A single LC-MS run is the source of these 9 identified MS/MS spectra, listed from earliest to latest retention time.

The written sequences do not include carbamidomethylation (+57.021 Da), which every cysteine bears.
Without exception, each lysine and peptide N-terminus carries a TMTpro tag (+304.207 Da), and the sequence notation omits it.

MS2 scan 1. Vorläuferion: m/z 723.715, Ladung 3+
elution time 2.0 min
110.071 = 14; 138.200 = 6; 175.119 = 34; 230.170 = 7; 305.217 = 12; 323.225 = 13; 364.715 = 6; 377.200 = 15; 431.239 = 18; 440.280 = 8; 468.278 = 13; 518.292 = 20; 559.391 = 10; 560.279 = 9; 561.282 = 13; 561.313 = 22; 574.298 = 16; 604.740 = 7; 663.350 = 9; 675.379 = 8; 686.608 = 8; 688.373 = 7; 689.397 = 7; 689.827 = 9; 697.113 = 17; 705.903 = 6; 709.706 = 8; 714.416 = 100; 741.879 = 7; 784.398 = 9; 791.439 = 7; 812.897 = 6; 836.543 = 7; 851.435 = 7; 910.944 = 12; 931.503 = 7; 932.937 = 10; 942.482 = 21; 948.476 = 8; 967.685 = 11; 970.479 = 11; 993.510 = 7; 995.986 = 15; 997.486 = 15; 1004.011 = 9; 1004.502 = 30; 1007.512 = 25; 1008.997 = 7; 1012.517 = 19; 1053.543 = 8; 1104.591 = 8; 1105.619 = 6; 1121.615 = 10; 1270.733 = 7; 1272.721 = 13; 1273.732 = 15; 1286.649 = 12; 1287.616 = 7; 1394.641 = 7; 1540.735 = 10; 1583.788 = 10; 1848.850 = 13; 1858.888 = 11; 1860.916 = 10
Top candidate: YWAAHDKEEAANR, probability 90%
Mods: only the fixed ones | Formula: C84[13C]14H147N23[15N]4O28 | From protein: Contactin-1 (CNTN1, Q12860) | Organism: Homo sapiens
Fragment annotation: y1 (175.119); y4 (431.239); y5 (560.279); y7 (1121.615); y7 2+ (561.313); y12 2+ (851.435); b1 (468.278); y7-NH3 (1104.591); a1 (440.280); imm H (110.071); tag ion (305.217)

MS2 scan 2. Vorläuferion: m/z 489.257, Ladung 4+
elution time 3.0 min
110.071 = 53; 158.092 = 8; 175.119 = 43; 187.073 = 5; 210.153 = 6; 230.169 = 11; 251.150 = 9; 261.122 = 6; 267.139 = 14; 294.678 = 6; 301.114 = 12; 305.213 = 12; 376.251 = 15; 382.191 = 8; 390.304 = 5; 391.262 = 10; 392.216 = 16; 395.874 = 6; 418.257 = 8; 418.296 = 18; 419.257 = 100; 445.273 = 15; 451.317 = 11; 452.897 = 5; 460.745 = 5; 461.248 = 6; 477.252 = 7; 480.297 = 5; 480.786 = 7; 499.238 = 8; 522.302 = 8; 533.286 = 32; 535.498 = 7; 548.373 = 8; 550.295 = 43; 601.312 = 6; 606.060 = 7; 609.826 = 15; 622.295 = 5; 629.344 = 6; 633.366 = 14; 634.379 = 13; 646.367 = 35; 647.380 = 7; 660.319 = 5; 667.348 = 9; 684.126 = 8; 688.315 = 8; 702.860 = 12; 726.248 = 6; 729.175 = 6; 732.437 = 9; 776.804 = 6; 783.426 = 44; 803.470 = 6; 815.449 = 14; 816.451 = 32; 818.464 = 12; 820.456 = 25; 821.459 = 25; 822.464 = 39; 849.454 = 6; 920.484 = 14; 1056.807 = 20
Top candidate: NMADGQLHHIMINR, probability 99%
Mods: only the fixed ones | Formula: C76[13C]7H137N25[15N]2O23S2 | From protein: Contactin-associated protein-like 4 (CNTNAP4, Q9C0A0) | Organism: Homo sapiens
Fragment annotation: y1 (175.119); y4 (533.286); y5 (646.367); y6 (783.426); y6 2+ (392.216); y7 (920.484); y7 2+ (460.745); y10 2+ (609.826); y11 2+ (667.348); y12 2+ (702.860); b1 (419.257); b2 (550.295); y1-NH3 (158.092); y5-NH3 (629.344); y10-NH3 2+ (601.312); a1 (391.262); a2 (522.302); int(LH) (251.150); int(DGQ) (301.114); int(HIM) (382.191); imm H (110.071); tag ion (305.213); y7 2+ iso1 (461.248)

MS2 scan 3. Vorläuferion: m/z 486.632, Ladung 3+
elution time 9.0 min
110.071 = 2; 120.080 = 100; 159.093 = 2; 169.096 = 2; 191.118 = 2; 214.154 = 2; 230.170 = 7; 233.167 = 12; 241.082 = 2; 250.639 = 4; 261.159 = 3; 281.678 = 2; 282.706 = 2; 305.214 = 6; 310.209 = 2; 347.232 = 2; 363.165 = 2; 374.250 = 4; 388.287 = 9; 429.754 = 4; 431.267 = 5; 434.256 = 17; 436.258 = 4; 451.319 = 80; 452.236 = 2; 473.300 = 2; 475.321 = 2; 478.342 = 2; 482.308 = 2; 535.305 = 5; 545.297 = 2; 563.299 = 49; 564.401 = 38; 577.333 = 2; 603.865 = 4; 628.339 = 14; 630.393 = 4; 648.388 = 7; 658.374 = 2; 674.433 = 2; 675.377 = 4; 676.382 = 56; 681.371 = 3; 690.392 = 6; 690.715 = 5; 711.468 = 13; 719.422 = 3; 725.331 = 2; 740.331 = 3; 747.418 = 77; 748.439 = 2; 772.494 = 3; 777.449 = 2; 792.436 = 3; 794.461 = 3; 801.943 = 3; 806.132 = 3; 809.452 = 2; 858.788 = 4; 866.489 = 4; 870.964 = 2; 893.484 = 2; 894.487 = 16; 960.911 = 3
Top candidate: EEIAFLK, probability 95%
Mods: only the fixed ones | Formula: C56[13C]14H114N10[15N]4O18
Fragment annotation: y1 (451.319); y2 (564.401); y2 2+ (282.706); y3 (711.468); b1 (434.256); b2 (563.299); b3 (676.382); b4 (747.418); b5 (894.487); b3-H2O (658.374); a2 (535.305); a3 (648.388); a4 (719.422); a5 (866.489); int(FL) (261.159); imm F (120.080); tag ion (305.214)

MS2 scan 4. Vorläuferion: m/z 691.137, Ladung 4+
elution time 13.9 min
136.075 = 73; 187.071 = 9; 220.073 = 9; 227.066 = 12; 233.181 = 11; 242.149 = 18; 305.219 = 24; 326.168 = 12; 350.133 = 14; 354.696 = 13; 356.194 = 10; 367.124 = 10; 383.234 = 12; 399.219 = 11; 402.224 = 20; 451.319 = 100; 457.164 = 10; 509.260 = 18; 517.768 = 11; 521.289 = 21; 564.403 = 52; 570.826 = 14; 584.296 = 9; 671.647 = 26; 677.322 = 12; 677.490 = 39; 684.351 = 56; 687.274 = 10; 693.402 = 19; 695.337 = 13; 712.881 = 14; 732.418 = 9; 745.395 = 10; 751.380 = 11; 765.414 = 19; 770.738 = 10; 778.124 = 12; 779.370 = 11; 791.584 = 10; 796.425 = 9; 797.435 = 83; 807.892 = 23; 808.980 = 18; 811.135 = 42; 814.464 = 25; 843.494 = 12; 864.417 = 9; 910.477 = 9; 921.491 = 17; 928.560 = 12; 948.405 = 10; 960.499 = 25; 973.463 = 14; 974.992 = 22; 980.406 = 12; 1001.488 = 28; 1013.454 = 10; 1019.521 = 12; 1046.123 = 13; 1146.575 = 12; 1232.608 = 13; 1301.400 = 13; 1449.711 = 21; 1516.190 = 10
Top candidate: SEYIYGENQLQDVQILLK, probability 90%
Mods: only the fixed ones | Formula: C113[13C]14H203N25[15N]4O38 | From protein: UBX domain-containing protein 2B (UBXN2B, Q14CS0) | Organism: Homo sapiens
Fragment annotation: y1 (451.319); y2 (564.403); y3 (677.490); b2 (521.289); b3 (684.351); b4 (797.435); b5 (960.499); int(YGE) (350.133); int(NQL) (356.194); imm Y (136.075)

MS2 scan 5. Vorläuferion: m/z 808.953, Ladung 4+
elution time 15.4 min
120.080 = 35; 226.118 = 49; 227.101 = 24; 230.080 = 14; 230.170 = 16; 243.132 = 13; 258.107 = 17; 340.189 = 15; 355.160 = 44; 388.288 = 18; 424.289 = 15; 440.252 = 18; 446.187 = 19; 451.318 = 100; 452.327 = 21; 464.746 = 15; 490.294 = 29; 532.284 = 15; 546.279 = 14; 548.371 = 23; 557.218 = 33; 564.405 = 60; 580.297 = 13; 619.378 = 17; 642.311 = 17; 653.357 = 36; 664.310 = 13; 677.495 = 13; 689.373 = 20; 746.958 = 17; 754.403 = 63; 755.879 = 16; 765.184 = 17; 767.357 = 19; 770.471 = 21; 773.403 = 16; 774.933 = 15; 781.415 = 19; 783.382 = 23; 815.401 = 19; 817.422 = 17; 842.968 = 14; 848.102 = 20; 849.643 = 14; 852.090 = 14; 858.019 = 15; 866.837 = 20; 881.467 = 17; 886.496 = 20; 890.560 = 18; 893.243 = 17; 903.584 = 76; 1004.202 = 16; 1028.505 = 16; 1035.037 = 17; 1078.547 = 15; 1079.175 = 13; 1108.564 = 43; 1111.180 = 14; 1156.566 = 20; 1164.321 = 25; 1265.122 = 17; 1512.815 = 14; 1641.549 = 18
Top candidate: NAYTPQEIVGGIPDSEQLLPELLK, probability 90%
Mods: only the fixed ones | Formula: C134[13C]14H240N30[15N]4O45 | From protein: N-acetylgalactosamine-6-sulfatase (GALNS, P34059) | Organism: Homo sapiens
Fragment annotation: y1 (451.318); y2 (564.405); y3 (677.495); y5 (903.584); b2 (490.294); b3 (653.357); b4 (754.403); b7 (1108.564); int(LPE) (340.189); int(PQE) (355.160); int(PDSEQ) (557.218)

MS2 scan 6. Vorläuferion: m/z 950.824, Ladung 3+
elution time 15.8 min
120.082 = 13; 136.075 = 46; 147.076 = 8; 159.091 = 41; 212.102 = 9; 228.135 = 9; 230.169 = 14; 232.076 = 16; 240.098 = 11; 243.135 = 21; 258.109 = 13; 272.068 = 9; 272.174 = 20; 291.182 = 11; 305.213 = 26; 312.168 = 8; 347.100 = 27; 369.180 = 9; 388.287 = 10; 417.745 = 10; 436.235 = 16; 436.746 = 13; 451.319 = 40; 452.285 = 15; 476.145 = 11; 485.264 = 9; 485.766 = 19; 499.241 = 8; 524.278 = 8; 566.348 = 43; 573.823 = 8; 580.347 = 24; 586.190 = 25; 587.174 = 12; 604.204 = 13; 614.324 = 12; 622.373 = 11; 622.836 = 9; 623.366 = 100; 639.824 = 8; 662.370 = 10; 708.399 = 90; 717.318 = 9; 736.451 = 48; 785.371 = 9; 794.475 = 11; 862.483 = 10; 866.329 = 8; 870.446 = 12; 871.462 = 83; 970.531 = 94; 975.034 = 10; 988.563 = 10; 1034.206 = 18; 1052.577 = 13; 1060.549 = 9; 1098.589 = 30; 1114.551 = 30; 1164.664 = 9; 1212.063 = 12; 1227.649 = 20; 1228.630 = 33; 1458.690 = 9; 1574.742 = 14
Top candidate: FQQYVQECADILEWIGDK, probability 99%
Mods: only the fixed ones | Formula: C117[13C]14H198N26[15N]4O38S | From protein: Spectrin alpha chain, erythrocytic 1 (SPTA1, P02549) | Organism: Homo sapiens
Fragment annotation: y1 (451.319); y2 (566.348); y3 (623.366); y4 (736.451); y7 (1164.664); b1 (452.285); b2 (580.347); b3 (708.399); b4 (871.462); b5 (970.531); b6 (1098.589); b7 (1227.649); b9 (1458.690); y7-H2O 2+ (573.823); int(VQ) (228.135); int(CA) (232.076); int(QE-H2O) (240.098); int(LE) (243.135); int(QE) (258.109); int(CAD) (347.100); int(ECAD) (476.145); imm F (120.082); imm Y (136.075); imm W (159.091); tag ion (305.213)

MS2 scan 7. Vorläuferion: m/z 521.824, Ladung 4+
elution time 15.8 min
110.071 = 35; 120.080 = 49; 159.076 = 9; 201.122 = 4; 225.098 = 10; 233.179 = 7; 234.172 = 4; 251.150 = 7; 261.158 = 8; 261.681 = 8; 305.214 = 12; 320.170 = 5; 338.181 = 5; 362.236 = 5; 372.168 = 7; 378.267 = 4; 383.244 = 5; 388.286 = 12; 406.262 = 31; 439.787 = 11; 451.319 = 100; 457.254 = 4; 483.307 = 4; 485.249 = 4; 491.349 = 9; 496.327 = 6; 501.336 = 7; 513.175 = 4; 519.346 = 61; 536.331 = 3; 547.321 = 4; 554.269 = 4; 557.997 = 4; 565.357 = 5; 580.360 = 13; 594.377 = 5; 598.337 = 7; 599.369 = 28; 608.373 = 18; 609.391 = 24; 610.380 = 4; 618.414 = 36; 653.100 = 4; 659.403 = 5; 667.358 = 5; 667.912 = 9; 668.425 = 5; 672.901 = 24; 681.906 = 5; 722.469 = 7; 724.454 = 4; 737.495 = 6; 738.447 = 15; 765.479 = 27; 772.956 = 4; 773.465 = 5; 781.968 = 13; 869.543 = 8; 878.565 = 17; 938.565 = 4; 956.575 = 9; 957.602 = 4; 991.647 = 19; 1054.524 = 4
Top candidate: TIVFIIHSFLSAK, probability 99%
Mods: only the fixed ones | Formula: C88[13C]14H164N18[15N]4O23 | From protein: Alpha-1-syntrophin (SNTA1, Q13424) | Organism: Homo sapiens
Fragment annotation: y1 (451.319); y2 2+ (261.681); y3 (609.391); y4 (722.469); y5 (869.543); y6 (956.575); y7 2+ (547.321); b1 (406.262); b2 (519.346); b3 (618.414); b4 (765.479); b5 (878.565); b6 (991.647); b8 2+ (608.373); b9 2+ (681.906); b10 2+ (738.447); b11 2+ (781.968); y6-H2O (938.565); b2-H2O (501.336); b8-H2O 2+ (599.369); b9-H2O 2+ (672.901); b11-H2O 2+ (772.956); a1 (378.267); a2 (491.349); int(SA) (159.076); int(LS) (201.122); int(HS) (225.098); int(IH) (251.150); int(FI) (261.158); int(IHS-H2O) (320.170); int(IHS) (338.181); int(HSF) (372.168); int(IHSF) (485.249); imm H (110.071); imm F (120.080); tag ion (305.214); b11-H2O 2+ iso1 (773.465)

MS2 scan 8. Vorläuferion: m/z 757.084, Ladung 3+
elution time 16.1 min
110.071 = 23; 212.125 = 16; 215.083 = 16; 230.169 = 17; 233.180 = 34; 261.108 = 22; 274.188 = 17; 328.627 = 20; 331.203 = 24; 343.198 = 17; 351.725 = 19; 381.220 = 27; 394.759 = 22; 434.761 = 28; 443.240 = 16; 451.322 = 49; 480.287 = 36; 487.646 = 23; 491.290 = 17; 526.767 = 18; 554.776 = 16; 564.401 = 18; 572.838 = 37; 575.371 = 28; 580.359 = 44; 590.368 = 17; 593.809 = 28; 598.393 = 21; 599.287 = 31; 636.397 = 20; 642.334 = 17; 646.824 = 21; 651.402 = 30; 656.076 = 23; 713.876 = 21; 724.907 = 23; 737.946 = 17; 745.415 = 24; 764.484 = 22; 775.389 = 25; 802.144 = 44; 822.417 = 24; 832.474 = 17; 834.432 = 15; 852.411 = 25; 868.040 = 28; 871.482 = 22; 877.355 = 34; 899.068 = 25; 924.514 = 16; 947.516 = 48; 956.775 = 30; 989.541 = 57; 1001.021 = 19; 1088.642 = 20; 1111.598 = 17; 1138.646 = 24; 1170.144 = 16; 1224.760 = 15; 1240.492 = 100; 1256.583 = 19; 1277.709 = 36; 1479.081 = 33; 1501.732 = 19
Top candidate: WVEDIQMAIDLAEK, probability 90%
Mods: only the fixed ones | Formula: C90[13C]14H167N19[15N]4O30S | From protein: FERM, ARHGEF and pleckstrin domain-containing protein 1 (FARP1, Q9Y4F1) | Organism: Homo sapiens
Fragment annotation: y1 (451.322); y2 (580.359); y3 (651.402); y4 (764.484); b1 (491.290); b2 (590.368); b4 (834.432); b5 (947.516)

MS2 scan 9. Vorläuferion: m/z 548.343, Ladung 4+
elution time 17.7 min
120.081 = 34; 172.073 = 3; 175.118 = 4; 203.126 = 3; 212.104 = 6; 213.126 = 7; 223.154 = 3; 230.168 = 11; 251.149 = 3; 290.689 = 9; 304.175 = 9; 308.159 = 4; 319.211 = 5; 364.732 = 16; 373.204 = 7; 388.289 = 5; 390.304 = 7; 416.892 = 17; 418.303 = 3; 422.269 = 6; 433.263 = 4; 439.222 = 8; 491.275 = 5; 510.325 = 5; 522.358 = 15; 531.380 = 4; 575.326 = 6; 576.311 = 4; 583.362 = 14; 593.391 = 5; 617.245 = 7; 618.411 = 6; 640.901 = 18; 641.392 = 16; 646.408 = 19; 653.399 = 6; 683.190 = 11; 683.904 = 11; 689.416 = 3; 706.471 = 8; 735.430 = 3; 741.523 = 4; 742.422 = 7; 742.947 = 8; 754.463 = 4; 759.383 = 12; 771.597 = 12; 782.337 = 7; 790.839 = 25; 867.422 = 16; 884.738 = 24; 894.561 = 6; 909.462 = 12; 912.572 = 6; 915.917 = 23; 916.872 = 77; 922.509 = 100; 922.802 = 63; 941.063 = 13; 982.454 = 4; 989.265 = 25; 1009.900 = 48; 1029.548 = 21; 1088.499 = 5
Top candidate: IEVFVQTLLHLAAK, probability 90%
Mods: only the fixed ones | Formula: C91[13C]14H174N20[15N]4O25 | From protein: Nuclear cap-binding protein subunit 1 (NCBP1, Q09161) | Organism: Homo sapiens
Fragment annotation: y2 (522.358); y3 (593.391); y4 (706.471); y5 2+ (422.269); b1 (418.303); b3 (646.408); b10 2+ (742.947); y9-H2O 2+ (640.901); y9-NH3 2+ (641.392); a1 (390.304); a3 (618.411); imm F (120.081)

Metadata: The specimen is from Homo sapiens. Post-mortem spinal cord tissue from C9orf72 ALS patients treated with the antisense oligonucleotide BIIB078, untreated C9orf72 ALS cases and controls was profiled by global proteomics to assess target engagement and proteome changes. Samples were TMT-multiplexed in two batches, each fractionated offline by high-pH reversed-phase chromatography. The protein sample was treated with trypsin for digestion. MS/MS on Orbitrap Astral, fragmentation by HCD.